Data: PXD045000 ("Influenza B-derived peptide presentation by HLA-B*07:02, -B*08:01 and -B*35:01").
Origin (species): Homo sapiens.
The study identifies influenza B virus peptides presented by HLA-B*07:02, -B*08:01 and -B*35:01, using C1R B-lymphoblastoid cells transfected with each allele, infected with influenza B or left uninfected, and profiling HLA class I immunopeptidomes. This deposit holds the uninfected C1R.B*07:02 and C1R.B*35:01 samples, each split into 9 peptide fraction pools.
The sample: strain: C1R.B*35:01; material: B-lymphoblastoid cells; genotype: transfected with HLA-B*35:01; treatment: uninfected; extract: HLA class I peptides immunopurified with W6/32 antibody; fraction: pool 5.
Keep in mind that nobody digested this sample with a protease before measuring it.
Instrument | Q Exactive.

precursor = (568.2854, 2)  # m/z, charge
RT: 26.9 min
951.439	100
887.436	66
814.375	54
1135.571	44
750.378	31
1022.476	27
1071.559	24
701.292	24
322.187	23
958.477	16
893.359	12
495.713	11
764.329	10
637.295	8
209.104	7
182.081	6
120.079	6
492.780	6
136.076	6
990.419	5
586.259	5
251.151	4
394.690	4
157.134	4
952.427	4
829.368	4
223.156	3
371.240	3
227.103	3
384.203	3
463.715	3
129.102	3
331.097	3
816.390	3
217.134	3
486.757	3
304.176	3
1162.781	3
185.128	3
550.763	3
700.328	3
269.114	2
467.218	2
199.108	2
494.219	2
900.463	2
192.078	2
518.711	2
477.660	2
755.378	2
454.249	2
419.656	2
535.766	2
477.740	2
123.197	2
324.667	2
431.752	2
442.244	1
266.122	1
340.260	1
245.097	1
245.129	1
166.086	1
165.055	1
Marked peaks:
- 182.081: y1
- 586.259: y4
- 701.292: y5
- 814.375: y6
- 951.439: y7
- 1022.476: y8
- 185.128: b2
- 322.187: b3
- 477.740: b8(2+)
- 637.295: y5-CH4SO
- 750.378: y6-CH4SO
- 887.436: y7-CH4SO
- 467.218: y7-H2O(2+)
- 958.477: y8-CH4SO
- 304.176: b3-H2O
- 157.134: a2
- 209.104: internal AH
- 223.156: internal HL-CO
- 251.151: internal HL
- 136.076: imm(Y)
Possible identities:
#1 IAHLDRTM(+15.99)Y: 99%
Molecular formula: C49H78N14O15S | Error: +6.2 ppm | Species: Homo sapiens | Neutral mass: 1134.556 Da | Residues whose order the peaks leave open: R6-M8